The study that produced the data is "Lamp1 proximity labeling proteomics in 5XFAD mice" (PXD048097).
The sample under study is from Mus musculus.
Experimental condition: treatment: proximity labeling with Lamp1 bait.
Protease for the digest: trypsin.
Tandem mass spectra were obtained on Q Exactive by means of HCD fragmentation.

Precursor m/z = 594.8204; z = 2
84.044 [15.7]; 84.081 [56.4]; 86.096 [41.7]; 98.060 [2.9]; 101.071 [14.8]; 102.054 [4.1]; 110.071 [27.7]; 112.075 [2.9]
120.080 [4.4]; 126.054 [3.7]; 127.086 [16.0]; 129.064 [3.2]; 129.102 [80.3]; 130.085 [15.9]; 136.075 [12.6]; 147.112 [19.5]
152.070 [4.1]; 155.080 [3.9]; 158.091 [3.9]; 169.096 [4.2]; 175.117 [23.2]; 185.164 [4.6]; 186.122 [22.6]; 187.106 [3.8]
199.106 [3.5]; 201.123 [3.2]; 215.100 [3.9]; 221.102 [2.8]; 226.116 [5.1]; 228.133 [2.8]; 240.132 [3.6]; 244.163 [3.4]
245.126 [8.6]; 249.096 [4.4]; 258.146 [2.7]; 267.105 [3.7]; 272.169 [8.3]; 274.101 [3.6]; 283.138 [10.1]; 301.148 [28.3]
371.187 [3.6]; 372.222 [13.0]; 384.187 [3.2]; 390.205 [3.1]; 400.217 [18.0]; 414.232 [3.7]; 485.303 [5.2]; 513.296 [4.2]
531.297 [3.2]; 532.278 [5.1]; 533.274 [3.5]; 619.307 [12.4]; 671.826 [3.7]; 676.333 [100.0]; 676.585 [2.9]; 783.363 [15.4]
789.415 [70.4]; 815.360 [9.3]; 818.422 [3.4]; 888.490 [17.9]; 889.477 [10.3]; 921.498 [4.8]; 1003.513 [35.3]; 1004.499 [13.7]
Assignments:
| m/z | ion |
|---|---|
| 676.33 | y8 |
| 789.42 | y9 |
| 84.08 | imm. K-NH3 |
| 86.10 | imm. L/I |
| 1003.51 | y11 |
| 301.15 | b3 |
| 175.12 | y1 |
| 186.12 | b2 |
| 400.22 | b4 |
| 888.49 | y10 |
| 101.07 | internal GA-CO |
| 372.22 | a4 |
| 619.31 | y7 |
| 283.14 | b3-H2O |
| 485.30 | a5 |
| 532.28 | y6 |
| 513.30 | b5 |
| 169.10 | b2-NH3 |
| 158.09 | y1-NH3 |
| 215.10 | internal DV |
| 187.11 | internal DV-CO |
| 129.06 | internal GA |
| 390.21 | y4 |
Best hit: GKDVLGSAASGAR (confidence 99%)
PTMs: none | Precursor mass error: +0.3 ppm | Share of listed intensity explained: 59% | Bonds covered: 8 of 12 | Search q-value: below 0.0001 | Observed mass: 1187.626 Da | Order not shown by the fragments: G1-K2, S10-A12